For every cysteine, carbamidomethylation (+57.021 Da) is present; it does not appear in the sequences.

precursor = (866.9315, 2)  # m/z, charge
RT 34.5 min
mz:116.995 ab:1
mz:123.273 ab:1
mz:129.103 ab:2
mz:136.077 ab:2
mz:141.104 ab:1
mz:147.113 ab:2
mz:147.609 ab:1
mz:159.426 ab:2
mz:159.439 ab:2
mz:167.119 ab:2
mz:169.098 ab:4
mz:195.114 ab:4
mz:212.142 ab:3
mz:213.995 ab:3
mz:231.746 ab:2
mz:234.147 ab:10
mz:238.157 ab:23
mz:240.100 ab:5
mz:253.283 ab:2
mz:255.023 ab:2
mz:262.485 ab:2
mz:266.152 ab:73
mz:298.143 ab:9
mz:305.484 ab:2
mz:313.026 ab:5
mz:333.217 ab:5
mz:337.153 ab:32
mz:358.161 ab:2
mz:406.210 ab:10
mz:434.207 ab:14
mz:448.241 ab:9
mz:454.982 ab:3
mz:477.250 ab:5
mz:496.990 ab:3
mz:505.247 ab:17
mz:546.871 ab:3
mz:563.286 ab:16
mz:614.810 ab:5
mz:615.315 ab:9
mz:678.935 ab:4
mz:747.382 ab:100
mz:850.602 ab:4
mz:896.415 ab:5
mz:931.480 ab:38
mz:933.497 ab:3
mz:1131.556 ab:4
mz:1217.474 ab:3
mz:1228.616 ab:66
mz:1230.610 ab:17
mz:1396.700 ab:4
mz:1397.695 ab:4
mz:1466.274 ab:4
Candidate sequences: {"(pyro)-QQPPAPAEPESAVDVSK": "almost certain"}
Calculated monoisotopic mass: 1731.8315 Da | Protein: E3 ubiquitin-protein ligase RNF25 (RNF25, Q96BH1) | Protein positions: 266-282 | Precursor neutral mass: 1731.848 Da
Ion assignments: y1 at 147.11, y2 at 234.15, y3 at 333.22, y4 at 448.24, y9 at 931.48, y11 at 1131.56, y12 at 1228.62, y12²⁺ at 614.81, y14 at 1396.70, y15²⁺ at 747.38, b2 at 240.10, b3 at 337.15, b4 at 434.21, b5 at 505.25, y1-H2O at 129.10, a4 at 406.21, a5 at 477.25, internal PA-CO at 141.10, internal PP-CO at 167.12, internal PA at 169.10, internal PP at 195.11, internal PPA at 266.15, internal PAE at 298.14, internal PPAPAE at 563.29, y14 13C at 1397.70

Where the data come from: The sample comes from Homo sapiens. For these spectra the fragmentation method was HCD.